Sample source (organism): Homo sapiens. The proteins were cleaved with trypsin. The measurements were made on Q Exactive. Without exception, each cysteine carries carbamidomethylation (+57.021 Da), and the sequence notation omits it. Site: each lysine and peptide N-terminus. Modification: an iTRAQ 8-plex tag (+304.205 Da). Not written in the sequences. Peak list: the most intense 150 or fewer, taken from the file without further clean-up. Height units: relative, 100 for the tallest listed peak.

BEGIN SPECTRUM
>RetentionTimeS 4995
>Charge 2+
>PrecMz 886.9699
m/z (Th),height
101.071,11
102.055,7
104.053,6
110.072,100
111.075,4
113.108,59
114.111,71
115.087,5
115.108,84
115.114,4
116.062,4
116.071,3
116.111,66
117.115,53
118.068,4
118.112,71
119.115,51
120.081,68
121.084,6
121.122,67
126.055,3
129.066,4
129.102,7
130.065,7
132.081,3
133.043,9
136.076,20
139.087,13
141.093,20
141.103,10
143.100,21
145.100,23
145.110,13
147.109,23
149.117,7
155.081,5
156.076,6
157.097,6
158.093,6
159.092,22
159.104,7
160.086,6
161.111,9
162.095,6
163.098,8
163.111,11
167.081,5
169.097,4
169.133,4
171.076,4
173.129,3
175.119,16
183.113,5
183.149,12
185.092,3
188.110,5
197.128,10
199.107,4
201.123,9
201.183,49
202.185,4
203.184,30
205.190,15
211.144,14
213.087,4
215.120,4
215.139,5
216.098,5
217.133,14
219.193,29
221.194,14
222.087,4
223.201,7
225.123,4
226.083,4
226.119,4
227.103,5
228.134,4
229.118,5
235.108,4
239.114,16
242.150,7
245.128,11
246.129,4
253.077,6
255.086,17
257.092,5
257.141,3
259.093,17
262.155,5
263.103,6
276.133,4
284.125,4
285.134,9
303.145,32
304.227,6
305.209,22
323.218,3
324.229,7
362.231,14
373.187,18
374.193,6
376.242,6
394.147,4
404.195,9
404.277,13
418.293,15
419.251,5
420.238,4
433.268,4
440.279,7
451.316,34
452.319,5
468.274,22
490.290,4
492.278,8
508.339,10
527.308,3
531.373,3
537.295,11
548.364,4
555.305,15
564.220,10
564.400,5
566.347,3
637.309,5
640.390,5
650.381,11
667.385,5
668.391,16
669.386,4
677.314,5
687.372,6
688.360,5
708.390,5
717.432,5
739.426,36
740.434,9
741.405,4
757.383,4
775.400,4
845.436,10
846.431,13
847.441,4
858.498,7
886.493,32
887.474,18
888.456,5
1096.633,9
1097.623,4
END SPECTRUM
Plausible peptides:
  YSIAFPLLCTHF, confident, 99%
Elemental formula: C78[13C]7H125N18[15N]O20S | Bonds covered: 8 of 11 | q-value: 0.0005 | Order not shown by the fragments: F5-L7, H11-F12
Peak labels:
110.072 immonium H
111.075 immonium H 13C
113.108 reporter
114.111 reporter
115.108 reporter
115.114 reporter
116.111 reporter
117.115 reporter
118.112 reporter
119.115 reporter
121.122 reporter
133.043 immonium C(cam)
136.076 immonium Y
285.134 y2-H2O
303.145 y2
305.209 cleaved tag
324.229 int(PLL)
404.195 y3
440.279 a1
468.274 b1
527.308 a2
537.295 b2-H2O
555.305 b2
564.220 y4
640.390 a3
650.381 b3-H2O
668.391 b3
677.314 y5
739.426 b4
740.434 b4 13C
1096.633 b7